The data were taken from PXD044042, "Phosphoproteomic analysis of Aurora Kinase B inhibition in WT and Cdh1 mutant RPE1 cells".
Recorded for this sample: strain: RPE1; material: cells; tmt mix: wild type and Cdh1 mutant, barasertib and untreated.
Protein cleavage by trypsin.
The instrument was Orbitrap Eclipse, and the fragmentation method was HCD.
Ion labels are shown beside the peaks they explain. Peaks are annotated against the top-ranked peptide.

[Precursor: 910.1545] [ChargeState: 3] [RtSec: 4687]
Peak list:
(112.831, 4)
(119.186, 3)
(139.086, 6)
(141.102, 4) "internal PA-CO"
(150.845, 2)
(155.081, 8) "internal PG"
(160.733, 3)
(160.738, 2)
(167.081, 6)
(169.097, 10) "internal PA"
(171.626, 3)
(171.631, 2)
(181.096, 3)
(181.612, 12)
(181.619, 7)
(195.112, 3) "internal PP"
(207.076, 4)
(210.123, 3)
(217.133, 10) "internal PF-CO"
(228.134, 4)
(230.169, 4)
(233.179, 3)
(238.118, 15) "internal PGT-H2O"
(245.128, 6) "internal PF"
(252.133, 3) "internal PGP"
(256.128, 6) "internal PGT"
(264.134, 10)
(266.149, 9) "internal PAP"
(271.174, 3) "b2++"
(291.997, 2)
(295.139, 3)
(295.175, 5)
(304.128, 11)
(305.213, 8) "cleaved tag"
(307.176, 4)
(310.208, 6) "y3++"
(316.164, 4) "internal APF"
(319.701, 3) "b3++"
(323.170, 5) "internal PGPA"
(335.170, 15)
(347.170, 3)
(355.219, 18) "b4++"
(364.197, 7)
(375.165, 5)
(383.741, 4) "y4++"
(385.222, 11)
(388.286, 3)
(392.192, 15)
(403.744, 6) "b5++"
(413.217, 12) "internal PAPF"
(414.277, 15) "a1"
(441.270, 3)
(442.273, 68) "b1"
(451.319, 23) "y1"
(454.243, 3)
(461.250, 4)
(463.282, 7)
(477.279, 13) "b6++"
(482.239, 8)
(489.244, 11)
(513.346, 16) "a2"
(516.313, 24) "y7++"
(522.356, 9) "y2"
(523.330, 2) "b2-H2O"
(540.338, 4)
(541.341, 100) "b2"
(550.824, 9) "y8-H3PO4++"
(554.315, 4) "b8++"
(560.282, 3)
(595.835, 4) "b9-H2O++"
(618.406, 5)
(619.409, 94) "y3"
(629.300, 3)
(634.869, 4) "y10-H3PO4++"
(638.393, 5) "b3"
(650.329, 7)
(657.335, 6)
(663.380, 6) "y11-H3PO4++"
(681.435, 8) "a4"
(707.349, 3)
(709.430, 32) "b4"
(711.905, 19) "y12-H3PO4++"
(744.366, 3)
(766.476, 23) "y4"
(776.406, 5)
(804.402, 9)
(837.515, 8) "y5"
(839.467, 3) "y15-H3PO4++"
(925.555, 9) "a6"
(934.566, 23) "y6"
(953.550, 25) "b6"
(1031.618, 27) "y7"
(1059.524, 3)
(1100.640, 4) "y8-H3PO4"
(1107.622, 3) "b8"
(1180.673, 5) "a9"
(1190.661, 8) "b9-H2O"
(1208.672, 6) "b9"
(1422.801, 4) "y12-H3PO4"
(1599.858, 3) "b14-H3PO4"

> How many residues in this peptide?
It has 21 residues.

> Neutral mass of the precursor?
The calculation (m/z − 1.00728) × 3 returns 2727.442 Da.

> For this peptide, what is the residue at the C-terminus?
Lysine, i.e. K.

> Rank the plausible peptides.
[TMTpro]-HVPAPFPGTPGPAS[Phospho]PPAFPAK[TMTpro]
Estimated confidence: 99%

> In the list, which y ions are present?
y1, y2, y3, y4, y5, y6 and y7.

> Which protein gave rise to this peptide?
KN motif and ankyrin repeat domain-containing protein 2 (KANK2, Q63ZY3), residues 6 to 26.

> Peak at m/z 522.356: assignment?
m/z: 522.356 | Ion: y2 | Description: the last 2 residues (AK), charge 1+

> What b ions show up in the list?
b1, b2, b3, b4, b5, b6, b8 and b9.